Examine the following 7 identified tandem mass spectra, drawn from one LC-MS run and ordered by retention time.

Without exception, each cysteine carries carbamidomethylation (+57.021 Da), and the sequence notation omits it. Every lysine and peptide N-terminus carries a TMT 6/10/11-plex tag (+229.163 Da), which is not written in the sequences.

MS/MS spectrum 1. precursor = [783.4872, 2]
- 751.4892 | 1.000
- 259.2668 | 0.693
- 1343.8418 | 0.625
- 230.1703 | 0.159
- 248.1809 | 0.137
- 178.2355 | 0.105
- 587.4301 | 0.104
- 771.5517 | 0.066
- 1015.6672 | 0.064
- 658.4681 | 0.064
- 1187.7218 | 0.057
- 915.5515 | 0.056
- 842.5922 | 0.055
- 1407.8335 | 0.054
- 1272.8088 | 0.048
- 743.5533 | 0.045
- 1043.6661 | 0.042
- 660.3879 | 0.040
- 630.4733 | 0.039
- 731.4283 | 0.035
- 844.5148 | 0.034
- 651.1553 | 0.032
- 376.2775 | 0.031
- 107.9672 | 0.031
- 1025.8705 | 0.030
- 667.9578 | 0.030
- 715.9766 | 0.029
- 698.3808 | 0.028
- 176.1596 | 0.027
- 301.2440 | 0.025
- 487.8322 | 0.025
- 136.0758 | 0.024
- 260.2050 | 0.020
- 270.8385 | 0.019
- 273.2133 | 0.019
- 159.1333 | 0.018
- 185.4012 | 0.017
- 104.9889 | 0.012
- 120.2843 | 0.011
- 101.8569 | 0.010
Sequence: KAIASNM[Oxidation]K (probable, 90%)
Explained intensity: 46%; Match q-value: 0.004
Fragment ions: whole tag at 230.1703, y1 at 376.2775, b1 at 587.4301, a2 at 630.4733, b2 at 658.4681, y4-CH4SO at 660.3879, y5-CH4SO at 731.4283, a3 at 743.5533, precursor-CH4SO 2+ at 751.4892, b3 at 771.5517, b4 at 842.5922, y6-CH4SO at 844.5148, y7-CH4SO at 915.5515, a6 at 1015.6672, b6 at 1043.6661

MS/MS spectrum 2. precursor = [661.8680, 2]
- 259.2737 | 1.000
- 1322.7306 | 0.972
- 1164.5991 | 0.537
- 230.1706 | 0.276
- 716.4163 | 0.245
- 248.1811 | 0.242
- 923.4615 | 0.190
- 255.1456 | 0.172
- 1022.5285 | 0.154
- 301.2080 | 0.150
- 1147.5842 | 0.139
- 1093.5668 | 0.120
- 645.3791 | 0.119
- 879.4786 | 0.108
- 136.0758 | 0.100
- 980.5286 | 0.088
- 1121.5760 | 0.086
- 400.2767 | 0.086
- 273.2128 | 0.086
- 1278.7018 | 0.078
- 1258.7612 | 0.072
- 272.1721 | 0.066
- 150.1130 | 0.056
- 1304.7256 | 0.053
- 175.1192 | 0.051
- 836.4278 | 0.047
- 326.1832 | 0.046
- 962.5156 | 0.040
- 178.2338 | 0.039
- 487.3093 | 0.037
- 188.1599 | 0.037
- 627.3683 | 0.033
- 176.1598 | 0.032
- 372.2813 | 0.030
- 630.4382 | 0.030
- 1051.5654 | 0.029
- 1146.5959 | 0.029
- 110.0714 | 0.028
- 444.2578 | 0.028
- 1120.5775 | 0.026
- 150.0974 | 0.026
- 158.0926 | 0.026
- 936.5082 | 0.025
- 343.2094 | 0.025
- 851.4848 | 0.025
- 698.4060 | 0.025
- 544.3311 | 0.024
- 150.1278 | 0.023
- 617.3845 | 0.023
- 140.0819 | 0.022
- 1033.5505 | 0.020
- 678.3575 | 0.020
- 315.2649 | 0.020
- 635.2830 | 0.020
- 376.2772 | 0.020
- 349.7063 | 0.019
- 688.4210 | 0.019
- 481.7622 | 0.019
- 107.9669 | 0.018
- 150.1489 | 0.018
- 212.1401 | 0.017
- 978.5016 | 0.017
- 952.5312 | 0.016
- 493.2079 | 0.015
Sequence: AVSGTAYTAPR (confident, 99%)
Explained intensity: 54%; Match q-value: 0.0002
Fragment ions: Imm-Y at 136.0758, y1-NH3 at 158.0926, y1 at 175.1192, whole tag at 230.1706, y2-NH3 at 255.1456, y2 at 272.1721, a1 at 273.2128, b1 at 301.2080, y3-NH3 at 326.1832, y3 at 343.2094, a2 at 372.2813, b2 at 400.2767, y4 at 444.2578, b3 at 487.3093, b4 at 544.3311, a5 at 617.3845, b5-H2O at 627.3683, b5 at 645.3791, y6 at 678.3575, a6 at 688.4210, b6-H2O at 698.4060, b6 at 716.4163, y8 at 836.4278, a7 at 851.4848, b7 at 879.4786, y9 at 923.4615, a8 at 952.5312, b8-H2O at 962.5156, b8 at 980.5286, y10 at 1022.5285, b9-H2O at 1033.5505, b9 at 1051.5654, precursor at 1322.7306

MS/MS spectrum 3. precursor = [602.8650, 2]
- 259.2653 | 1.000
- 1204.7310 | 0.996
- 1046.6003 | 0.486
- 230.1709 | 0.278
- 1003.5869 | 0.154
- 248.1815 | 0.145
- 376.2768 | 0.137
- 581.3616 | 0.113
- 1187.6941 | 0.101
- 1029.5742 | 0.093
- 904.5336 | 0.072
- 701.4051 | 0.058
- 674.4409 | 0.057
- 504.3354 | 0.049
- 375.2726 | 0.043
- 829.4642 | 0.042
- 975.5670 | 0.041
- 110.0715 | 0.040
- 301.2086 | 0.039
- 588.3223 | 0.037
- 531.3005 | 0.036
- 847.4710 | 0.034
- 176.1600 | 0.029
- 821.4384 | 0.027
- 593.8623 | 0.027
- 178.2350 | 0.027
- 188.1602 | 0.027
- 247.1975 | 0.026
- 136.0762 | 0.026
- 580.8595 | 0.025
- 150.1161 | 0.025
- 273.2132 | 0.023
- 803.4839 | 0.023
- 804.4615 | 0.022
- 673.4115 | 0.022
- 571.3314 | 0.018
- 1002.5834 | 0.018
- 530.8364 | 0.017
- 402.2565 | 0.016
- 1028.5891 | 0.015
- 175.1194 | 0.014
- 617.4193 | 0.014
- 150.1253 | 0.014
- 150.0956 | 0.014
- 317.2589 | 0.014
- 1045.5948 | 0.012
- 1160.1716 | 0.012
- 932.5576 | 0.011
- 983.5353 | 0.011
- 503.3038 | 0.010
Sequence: ATEGLQK (probable, 90%)
Explained intensity: 42%; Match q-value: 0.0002
Fragment ions: whole tag at 230.1709, a1 at 273.2132, b1 at 301.2086, y1 at 376.2768, b2 at 402.2565, a3 at 503.3038, y2 at 504.3354, b3 at 531.3005, b4 at 588.3223, precursor-H2O 2+ at 593.8623, y3 at 617.4193, a5 at 673.4115, y4 at 674.4409, b5 at 701.4051, y5 at 803.4839, b6 at 829.4642, y6 at 904.5336, precursor at 1204.7310

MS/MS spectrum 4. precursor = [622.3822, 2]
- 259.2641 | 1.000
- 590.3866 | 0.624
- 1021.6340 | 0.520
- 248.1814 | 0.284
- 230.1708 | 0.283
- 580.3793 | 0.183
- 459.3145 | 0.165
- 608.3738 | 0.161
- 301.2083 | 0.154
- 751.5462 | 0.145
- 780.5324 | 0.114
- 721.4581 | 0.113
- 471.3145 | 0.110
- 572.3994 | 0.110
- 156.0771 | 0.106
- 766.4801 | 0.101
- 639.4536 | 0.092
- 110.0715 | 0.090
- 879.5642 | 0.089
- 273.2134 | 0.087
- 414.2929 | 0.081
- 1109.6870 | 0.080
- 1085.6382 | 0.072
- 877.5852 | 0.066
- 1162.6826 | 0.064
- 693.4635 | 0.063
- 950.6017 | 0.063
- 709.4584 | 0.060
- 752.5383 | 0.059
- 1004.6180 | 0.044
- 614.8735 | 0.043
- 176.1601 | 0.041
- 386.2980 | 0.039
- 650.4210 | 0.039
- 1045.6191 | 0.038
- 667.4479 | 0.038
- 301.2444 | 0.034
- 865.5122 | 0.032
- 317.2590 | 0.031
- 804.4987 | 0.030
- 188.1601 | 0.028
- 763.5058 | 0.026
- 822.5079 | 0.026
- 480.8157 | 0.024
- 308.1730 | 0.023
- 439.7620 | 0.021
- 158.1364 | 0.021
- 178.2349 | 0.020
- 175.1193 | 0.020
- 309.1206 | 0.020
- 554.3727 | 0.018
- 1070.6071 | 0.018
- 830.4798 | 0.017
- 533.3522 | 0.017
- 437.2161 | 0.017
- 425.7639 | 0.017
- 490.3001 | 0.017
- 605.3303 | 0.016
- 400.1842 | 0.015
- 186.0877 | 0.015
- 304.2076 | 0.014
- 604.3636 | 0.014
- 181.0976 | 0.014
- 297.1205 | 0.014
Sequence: ALGHLM[Oxidation]K (probable, 90%)
Explained intensity: 43%; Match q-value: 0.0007
Fragment ions: Imm-H at 110.0715, whole tag at 230.1708, a1 at 273.2134, b1 at 301.2083, a2 at 386.2980, b2 at 414.2929, y2-CH4SO at 459.3145, b3 at 471.3145, y3-CH4SO at 572.3994, a4 at 580.3793, precursor-CH4SO 2+ at 590.3866, b4 at 608.3738, a5 at 693.4635, y4-CH4SO at 709.4584, b5 at 721.4581, y5-CH4SO at 766.4801, b6-CH4SO at 804.4987, y5 at 830.4798, y6-CH4SO at 879.5642

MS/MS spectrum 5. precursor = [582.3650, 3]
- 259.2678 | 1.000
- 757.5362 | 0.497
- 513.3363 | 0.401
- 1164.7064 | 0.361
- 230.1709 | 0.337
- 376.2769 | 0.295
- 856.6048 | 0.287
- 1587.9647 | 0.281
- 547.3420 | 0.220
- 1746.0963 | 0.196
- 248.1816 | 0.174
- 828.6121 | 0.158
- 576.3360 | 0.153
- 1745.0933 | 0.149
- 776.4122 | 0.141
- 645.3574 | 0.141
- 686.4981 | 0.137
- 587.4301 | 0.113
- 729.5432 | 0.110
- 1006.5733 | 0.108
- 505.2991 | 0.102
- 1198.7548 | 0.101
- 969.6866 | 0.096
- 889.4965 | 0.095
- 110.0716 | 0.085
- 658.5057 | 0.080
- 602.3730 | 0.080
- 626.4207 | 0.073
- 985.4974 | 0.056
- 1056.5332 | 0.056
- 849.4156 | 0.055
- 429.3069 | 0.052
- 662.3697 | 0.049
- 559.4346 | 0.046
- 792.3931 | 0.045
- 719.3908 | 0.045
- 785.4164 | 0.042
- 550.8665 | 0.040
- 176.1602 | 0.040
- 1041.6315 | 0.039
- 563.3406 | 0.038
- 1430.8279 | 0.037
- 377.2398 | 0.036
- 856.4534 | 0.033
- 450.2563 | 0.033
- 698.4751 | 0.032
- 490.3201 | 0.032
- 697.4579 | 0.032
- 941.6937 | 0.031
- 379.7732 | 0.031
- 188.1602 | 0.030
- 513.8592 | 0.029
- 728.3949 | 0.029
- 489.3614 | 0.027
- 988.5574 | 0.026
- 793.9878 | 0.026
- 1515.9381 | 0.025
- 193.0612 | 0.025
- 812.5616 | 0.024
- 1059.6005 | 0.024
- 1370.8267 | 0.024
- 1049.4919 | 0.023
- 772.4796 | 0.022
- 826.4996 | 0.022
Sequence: KVAVLGGDGNK (confident, 99%)
Explained intensity: 46%; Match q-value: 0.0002
Fragment ions: whole tag at 230.1709, y1 at 376.2769, y2 at 490.3201, b6 2+ at 513.8592, y3 at 547.3420, a1 at 559.4346, b1 at 587.4301, a2 at 658.5057, y4 at 662.3697, b2 at 686.4981, y5 at 719.3908, a3 at 729.5432, b3 at 757.5362, y6 at 776.4122, a4 at 828.6121, b4 at 856.6048, y7 at 889.4965, a5 at 941.6937, b5 at 969.6866, y8 at 988.5574, y9 at 1059.6005, b8 at 1198.7548, precursor at 1745.0933, precursor M+1 at 1746.0963

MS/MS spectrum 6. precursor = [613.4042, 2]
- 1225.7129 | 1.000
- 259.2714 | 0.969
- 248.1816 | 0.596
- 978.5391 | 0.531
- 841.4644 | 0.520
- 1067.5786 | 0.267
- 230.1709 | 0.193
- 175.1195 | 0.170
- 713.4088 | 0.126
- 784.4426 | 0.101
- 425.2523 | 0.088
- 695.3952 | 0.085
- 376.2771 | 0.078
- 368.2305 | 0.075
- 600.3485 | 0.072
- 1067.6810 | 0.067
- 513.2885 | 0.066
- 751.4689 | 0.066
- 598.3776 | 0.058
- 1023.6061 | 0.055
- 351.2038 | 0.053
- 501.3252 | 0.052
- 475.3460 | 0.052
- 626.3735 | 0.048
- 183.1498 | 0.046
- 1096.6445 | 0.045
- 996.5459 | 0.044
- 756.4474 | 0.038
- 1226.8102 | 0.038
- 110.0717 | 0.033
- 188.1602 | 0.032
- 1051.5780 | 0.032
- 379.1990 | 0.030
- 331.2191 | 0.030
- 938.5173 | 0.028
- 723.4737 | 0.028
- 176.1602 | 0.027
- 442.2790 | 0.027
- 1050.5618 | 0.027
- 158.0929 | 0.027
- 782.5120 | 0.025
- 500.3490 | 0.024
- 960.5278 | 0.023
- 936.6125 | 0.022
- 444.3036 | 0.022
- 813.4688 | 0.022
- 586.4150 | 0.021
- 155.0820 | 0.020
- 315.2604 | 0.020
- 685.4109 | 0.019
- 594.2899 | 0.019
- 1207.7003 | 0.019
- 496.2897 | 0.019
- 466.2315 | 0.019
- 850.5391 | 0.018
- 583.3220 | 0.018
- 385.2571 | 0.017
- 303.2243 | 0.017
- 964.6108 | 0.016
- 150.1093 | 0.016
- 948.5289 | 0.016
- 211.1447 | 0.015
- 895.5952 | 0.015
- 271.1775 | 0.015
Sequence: TLGLHVK (probable, 90%)
Explained intensity: 10%; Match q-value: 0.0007
Fragment ions: Imm-H at 110.0717, whole tag at 230.1709, a1 at 303.2243, b1 at 331.2191, y1 at 376.2771, b2 at 444.3036, y2 at 475.3460, b3 at 501.3252, a5 at 723.4737, b5 at 751.4689, y5 at 782.5120, b6 at 850.5391, y6 at 895.5952

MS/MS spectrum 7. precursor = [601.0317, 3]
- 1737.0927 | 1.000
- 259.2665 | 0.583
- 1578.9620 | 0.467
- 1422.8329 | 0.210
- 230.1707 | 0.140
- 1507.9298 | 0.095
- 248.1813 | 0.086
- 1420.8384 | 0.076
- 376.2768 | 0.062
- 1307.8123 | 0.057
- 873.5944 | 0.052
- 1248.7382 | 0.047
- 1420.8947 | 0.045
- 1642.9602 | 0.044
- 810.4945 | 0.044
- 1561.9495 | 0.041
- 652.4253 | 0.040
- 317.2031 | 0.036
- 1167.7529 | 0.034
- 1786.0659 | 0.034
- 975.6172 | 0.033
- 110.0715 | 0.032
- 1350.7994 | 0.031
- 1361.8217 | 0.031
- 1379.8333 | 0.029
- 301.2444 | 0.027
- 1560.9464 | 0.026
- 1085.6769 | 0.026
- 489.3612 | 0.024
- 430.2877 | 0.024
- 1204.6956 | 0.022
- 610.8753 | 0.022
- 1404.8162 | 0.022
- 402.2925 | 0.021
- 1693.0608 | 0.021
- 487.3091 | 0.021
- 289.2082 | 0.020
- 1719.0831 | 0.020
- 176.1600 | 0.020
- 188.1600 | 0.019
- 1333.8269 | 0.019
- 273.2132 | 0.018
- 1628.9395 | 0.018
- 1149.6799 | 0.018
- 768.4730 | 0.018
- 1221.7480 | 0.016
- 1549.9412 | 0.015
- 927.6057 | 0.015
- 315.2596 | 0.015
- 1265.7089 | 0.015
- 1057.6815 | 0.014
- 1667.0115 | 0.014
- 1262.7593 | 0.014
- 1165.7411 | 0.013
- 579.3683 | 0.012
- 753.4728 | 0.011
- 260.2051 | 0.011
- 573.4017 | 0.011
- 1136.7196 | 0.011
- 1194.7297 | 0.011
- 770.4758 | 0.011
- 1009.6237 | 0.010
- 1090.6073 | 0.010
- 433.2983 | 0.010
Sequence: SLGM[Oxidation]KGTYIK (probable, 90%)
Explained intensity: 18%; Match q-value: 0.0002
Fragment ions: whole tag at 230.1707, a1 at 289.2082, b1 at 317.2031, y1 at 376.2768, a2 at 402.2925, b2 at 430.2877, b3 at 487.3091, y2 at 489.3612, y3 at 652.4253, y4 at 753.4728, y5 at 810.4945, b5-CH4SO at 927.6057, b7-CH4SO at 1085.6769, b7 at 1149.6799, y6 at 1167.7529, b8-CH4SO at 1248.7382, y8-CH4SO at 1307.8123, b9-CH4SO at 1361.8217, y9-CH4SO at 1420.8947

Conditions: Species sampled: Bacillus subtilis PY79. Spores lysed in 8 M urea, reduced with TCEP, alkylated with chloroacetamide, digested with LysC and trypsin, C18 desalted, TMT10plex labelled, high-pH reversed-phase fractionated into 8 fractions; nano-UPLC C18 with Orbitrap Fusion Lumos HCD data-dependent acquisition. Sample conditions: strain: PY79; material: mature spores; extract: high pH reversed-phase peptide fraction; fraction: 7. Cleavage enzyme: trypsin.